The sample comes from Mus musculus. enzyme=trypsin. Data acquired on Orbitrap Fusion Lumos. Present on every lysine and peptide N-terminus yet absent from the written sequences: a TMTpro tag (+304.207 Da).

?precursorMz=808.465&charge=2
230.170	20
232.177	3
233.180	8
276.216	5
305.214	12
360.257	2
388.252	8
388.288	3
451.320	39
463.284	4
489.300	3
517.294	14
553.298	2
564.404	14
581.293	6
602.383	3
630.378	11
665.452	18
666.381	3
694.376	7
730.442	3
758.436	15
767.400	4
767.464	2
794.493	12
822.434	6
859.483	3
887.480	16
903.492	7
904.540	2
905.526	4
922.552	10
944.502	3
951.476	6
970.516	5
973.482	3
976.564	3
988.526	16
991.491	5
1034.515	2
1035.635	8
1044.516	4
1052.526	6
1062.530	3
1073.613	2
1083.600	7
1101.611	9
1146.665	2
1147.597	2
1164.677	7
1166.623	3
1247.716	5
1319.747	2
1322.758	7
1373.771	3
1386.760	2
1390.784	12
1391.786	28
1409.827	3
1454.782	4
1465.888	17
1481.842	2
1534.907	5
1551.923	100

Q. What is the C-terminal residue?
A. K = lysine.

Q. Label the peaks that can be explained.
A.
451.320 y1 +K
564.404 y2 +I
665.452 y3 +T
794.493 y4 +E
922.552 y5 +Q
1035.635 y6 +L
1164.677 y7 +E
581.293 b2 +M(ox)E
694.376 b3 +L
822.434 b4 +Q
951.476 b5 +E
1052.526 b6 +T
904.540 y5-18
905.526 y5-17
1146.665 y7-18
517.294 b2-64
630.378 b3-64
758.436 b4-64
887.480 b5-64
988.526 b6-64
1034.515 b6-18
1101.611 b7-64
1147.597 b7-18
553.298 a2
666.381 a3
305.214 intact tag

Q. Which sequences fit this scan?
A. M(ox)ELQETIK, probability 99%

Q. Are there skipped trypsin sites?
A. No missed sites.

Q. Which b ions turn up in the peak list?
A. b2, b3, b4, b5 and b6.

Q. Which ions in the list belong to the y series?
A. y1, y2, y3, y4, y5, y6 and y7.

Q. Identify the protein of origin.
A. NADH dehydrogenase [ubiquinone] 1 alpha subcomplex subunit 6 (Ndufa6, Q9CQZ5), residues 91 to 98.